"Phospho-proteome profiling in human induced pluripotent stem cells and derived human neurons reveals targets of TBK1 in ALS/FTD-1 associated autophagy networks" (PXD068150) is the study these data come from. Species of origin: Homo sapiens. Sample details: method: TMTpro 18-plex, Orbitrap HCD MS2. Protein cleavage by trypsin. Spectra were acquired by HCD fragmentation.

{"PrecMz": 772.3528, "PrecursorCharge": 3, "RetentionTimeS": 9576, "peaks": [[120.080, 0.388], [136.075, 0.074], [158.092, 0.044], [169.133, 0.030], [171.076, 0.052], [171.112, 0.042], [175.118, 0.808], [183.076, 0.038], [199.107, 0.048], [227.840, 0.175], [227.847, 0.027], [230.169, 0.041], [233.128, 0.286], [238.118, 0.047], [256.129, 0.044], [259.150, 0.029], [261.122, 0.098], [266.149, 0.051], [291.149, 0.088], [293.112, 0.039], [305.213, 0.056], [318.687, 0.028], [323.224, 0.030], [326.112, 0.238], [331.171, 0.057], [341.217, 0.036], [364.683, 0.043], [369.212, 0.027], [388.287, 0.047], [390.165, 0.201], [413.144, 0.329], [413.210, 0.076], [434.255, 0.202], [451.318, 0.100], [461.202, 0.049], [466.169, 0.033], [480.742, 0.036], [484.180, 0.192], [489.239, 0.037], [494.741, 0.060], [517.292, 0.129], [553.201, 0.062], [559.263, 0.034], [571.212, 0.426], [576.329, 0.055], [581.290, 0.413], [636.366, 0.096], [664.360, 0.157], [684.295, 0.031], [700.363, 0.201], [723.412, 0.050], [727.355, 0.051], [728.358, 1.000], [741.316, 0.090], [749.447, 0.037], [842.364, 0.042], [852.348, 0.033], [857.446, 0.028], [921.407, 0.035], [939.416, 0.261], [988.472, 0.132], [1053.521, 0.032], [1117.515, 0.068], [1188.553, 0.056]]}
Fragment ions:
  175.12 y1+
  326.11 y2+
  413.14 y3+
  484.18 y4+
  571.21 y5+
  684.30 y6+
  741.32 y7+
  842.36 y8+
  939.42 y9+
  434.26 b1+
  581.29 b2+
  728.36 b3+
  988.47 b5+
  1117.52 b6+
  1188.55 b7+
  158.09 y1-NH3+
  466.17 y4-H2O+
  553.20 y5-H2O+
  921.41 y9-H2O+
  461.20 y9-H2O++
  517.29 b2-CH4SO+
  664.36 b3-CH4SO+
  1053.52 b6-CH4SO+
  700.36 a3+
  171.11 internal GI
  199.11 internal TP
  233.13 internal PY-CO
  238.12 internal PTG-H2O
  256.13 internal PTG
  261.12 internal PY
  293.11 internal YE
  369.21 internal PTGI
  390.17 internal PYE
  120.08 imm(F)
  136.08 imm(Y)
  305.21 intact tag
Top candidate: [+304.2071]-EM[+15.9949]FPYEASTPTGISASC[+47.9847]R
Confidence: good, 90%
Chemical formula: C91[13C]7H152N22[15N]2O36S2
Monoisotopic mass: 2314.0418 Da
Precursor mass error: -2.3 ppm
Matched intensity: 81%
Bonds covered: 15 of 17
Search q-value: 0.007
Protein: Lamina-associated polypeptide 2, isoforms beta/gamma (TMPO, P42167)
Taxon: Homo sapiens
Observed mass: 2314.037 Da